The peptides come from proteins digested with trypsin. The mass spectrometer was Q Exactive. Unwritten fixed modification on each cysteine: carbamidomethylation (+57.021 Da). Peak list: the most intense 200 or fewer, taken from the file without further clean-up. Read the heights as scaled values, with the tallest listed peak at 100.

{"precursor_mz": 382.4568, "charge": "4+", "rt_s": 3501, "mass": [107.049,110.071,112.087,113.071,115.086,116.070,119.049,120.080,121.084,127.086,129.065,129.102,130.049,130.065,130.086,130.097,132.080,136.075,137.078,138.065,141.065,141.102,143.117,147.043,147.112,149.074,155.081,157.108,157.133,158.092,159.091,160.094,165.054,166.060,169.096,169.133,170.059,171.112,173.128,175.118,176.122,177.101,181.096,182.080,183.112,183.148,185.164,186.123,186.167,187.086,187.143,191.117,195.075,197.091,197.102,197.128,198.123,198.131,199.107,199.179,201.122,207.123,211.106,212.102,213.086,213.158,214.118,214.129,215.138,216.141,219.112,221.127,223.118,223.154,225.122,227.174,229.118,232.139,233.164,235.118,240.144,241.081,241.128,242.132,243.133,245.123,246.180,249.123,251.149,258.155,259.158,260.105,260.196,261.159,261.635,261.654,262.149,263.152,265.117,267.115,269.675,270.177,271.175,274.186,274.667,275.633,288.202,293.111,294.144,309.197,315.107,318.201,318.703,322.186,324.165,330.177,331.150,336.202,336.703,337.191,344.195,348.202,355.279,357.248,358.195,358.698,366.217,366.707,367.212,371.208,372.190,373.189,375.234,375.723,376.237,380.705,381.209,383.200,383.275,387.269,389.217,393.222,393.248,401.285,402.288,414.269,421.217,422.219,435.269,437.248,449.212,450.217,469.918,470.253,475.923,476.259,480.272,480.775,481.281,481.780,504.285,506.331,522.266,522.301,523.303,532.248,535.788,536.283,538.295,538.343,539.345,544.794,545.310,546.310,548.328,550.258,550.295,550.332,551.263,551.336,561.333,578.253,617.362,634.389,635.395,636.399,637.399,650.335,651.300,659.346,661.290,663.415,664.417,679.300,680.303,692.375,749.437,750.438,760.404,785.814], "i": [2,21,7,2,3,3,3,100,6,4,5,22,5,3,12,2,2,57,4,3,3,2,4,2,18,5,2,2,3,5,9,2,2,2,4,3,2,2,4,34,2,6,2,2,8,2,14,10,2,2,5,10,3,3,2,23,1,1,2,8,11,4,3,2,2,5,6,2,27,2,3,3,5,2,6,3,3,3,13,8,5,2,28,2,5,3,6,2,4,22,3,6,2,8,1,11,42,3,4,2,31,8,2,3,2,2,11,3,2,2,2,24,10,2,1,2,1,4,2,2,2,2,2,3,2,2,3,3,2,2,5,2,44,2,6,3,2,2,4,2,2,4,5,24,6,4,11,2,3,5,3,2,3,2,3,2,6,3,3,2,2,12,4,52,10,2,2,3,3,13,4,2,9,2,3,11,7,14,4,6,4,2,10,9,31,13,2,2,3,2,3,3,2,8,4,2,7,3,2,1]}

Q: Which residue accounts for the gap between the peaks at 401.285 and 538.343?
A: With a residue mass of 137.059, histidine (H) matches the gap of 137.058.

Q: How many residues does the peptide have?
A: The peptide has 12 residues.

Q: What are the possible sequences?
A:
1. TRYEEVNPHLLR (0.99)

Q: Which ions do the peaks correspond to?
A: 175.118 y1; 288.202 y2; 401.285 y3; 538.343 y4; 269.675 y4(2+); 635.395 y5; 318.201 y5(2+); 749.437 y6; 475.923 y11(3+); 258.155 b2; 421.217 b3; 550.258 b4; 275.633 b4(2+); 679.300 b5; 157.108 y1-18; 158.092 y1-17; 271.175 y2-17; 383.275 y3-18; 261.159 y4-17(2+); 366.707 y6-17(2+); 480.272 y8-18(2+); 544.794 y9-18(2+); 240.144 b2-18; 241.128 b2-17; 532.248 b4-18; 661.290 b5-18; 331.150 b5-18(2+); 393.222 a3; 522.266 a4; 348.202 int. PHL; 449.212 int. RYE; 578.253 int. RYEE; 110.071 immonium H; 112.087 immonium R-17; 136.075 immonium Y; 137.078 immonium Y isotope; 176.122 y1 isotope; 242.132 b2-17 isotope; 259.158 b2 isotope; 270.177 y4(2+) isotope; 318.703 y5(2+) isotope; 367.212 y6-17(2+) isotope; 402.288 y3 isotope; 422.219 b3 isotope; 450.217 int. RYE isotope; 476.259 y11(3+) isotope; 480.775 y8-18(2+) isotope; 481.281 y8-18(2+) 2nd isotope; 481.780 y8-18(2+) 3rd isotope; 539.345 y4 isotope; 551.263 b4 isotope; 636.399 y5 isotope; 637.399 y5 2nd isotope; 680.303 b5 isotope; 750.438 y6 isotope